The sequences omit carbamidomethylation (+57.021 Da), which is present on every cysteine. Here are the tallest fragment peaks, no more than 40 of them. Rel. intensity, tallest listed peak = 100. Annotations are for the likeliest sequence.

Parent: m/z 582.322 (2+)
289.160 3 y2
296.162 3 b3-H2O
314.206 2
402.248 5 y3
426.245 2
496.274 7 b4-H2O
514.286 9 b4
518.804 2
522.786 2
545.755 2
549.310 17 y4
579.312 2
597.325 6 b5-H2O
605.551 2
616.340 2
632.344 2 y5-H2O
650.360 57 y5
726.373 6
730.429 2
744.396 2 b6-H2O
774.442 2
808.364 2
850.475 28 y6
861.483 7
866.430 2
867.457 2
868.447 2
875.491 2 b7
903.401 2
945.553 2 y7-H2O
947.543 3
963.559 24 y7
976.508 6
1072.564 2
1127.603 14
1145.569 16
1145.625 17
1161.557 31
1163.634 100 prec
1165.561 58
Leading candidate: EALK(lac)TFLNR (prob. 75%)

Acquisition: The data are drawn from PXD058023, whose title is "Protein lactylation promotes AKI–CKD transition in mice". organism=Mus musculus. The sample: material: kidney. Digestion was done with trypsin. Mass spectrometer: timsTOF Pro. The software merged each recognised isotope cluster into one peak at charge 1.